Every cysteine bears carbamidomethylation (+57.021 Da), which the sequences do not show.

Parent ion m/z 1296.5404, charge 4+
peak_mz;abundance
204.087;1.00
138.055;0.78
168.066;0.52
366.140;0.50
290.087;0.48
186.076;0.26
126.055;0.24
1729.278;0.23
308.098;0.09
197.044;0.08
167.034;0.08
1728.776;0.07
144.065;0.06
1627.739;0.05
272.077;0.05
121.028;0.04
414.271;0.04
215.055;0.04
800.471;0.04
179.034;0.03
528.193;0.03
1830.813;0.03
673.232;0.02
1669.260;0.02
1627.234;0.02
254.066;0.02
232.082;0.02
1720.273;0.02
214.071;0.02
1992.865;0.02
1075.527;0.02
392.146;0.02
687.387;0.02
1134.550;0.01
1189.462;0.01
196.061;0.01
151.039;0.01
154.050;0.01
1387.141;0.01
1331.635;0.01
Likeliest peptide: FDEFFSQGCAPGYEKN(HexNAc4Hex5NeuGc1)STLCDLCIGPLK
P(correct): 0.90
Not ruled out: nothing close
Elemental formula: C216H332N40O100S3; Intensity explained: 84%; Cleavages seen: 6 of 27; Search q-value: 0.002; Order taken from the database: F1-E3, F4-A10, P11-L19, C20-D21, C23-I24, G25-K28
Assigned peaks:
414.271  y4
687.387  y6
800.471  y7
1075.527  y9
392.146  b3
1189.462  b10
138.055  HexNAc fragment oxonium
144.065  HexNAc fragment oxonium
168.066  HexNAc-2H2O oxonium
186.076  HexNAc-H2O oxonium
204.087  HexNAc oxonium
290.087  NeuGc-H2O oxonium
308.098  NeuGc oxonium
366.140  HexHexNAc oxonium
528.193  Hex2HexNAc oxonium
1627.234  Y0^2
1728.776  Y1^2
1627.739  Y0^2 iso1
1729.278  Y1^2 iso1

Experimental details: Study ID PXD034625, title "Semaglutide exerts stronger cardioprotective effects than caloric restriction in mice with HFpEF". organism=Mus musculus. Digestion was done with trypsin. Fragmentation method: HCD.